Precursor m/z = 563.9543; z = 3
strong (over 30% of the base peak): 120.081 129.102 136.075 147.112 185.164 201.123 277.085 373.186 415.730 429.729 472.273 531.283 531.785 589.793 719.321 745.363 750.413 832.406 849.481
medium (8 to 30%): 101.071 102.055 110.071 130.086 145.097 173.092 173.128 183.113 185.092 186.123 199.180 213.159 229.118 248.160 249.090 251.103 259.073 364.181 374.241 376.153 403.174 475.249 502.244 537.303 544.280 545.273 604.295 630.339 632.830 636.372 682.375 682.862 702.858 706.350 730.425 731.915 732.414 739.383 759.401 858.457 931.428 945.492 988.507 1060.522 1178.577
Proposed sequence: MRDVKDILDEAQEK
Est. probability: 0.99
Close rivals: none found
Error: +0.4 ppm | Share of listed intensity explained: 36% | Cleavages seen: 9 of 13 | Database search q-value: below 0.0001 | Protein match: Ribosome-recycling factor (frr, A0A6N2VAX6) | Protein positions: 1-14 | Protein's organism: Bacteroides intestinalis | Neutral mass: 1688.841 Da
Annotation: 101.071 is Q immonium; 102.055 is E immonium; 129.102 is y1-H2O; 130.086 is y1-NH3; 147.112 is y1; 364.181 is b6-H2O^2+; 373.186 is b6^2+; 403.174 is b3; 429.729 is b7^2+; 475.249 is y4; 502.244 is b4; 604.295 is y5; 630.339 is b5; 719.321 is y6; 745.363 is b6; 832.406 is y7; 858.457 is b7; 945.492 is y8; 1060.522 is y9
Further peaks fit a co-eluting peptide: M(+15.99)EVNVYNIK [z=2] - 277.085 is b2; 374.241 is y3; 376.153 is b3; 537.303 is y4; 636.372 is y5; 750.413 is y6; 849.481 is y7

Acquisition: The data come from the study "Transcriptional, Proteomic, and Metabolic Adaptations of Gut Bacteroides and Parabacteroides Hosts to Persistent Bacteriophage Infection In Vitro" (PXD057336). The proteins underwent trypsin digestion. Precursors were fragmented using HCD; instrument: Orbitrap Exploris 480.